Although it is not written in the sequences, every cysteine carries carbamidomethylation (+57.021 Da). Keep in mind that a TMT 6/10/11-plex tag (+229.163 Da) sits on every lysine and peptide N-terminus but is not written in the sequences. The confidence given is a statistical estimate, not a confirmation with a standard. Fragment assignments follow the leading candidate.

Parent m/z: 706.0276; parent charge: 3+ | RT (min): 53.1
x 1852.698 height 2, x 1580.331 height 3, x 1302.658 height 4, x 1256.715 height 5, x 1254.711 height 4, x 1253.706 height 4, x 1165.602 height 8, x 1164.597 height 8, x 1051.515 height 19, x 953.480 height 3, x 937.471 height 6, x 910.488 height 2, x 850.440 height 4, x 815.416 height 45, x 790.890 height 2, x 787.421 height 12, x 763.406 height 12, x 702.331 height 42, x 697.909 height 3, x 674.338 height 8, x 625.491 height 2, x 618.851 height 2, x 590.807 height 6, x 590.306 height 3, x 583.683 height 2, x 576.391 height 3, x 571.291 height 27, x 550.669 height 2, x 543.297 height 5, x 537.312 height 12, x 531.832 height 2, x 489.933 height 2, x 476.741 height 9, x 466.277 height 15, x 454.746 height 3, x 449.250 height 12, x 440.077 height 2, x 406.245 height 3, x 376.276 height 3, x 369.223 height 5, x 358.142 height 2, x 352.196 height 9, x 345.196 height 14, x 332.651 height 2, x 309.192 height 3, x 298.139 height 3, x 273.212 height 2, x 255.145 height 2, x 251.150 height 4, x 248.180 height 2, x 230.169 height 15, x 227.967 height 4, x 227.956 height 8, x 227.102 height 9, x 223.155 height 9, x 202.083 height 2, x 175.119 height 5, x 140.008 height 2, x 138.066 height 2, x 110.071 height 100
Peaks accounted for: 110.071 [immonium H], 175.119 [y1], 202.083 [internal-NS], 223.155 [internal-IH-CO], 227.102 [internal-PE], 230.169 [whole tag], 251.150 [internal-IH], 255.145 [y2-NH3], 298.139 [internal-PEA], 345.196 [b1], 352.196 [y3-NH3], 358.142 [internal-PEM], 369.223 [y3], 449.250 [y4-NH3], 466.277 [y4], 476.741 [b6(2+)], 537.312 [y5], 543.297 [a3], 571.291 [b3], 590.306 [b8(2+)], 674.338 [a4], 702.331 [b4], 763.406 [y7], 787.421 [a5], 815.416 [b5], 850.440 [y8], 937.471 [y9], 1051.515 [y10], 1164.597 [y11], 1165.602 [y11 isotope]
Suggested sequence: DPEMIHINSSPEAPPPR (very high, 99%)
Chemical formula: C89[13C]4H147N24[15N]O29S | Theoretical neutral mass: 2115.0622 Da | Precursor error: -0.6 ppm | Bond coverage: 13 of 16 | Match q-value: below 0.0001 | Observed mass: 2115.061 Da

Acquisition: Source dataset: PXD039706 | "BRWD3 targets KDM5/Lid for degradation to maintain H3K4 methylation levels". The origin of the sample is Drosophila melanogaster. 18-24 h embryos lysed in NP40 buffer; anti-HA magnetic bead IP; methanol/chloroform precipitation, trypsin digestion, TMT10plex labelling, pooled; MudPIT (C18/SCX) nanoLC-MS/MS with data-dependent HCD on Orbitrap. Experimental condition: material: embryos; time: 18-24 h after egg laying; extract: anti-HA immunoprecipitation; mixed conditions: BRWD3-HA IP and Oregon-R control IP, 3 replicates each. Digestion enzyme: trypsin. Instrument: Orbitrap Fusion, HCD.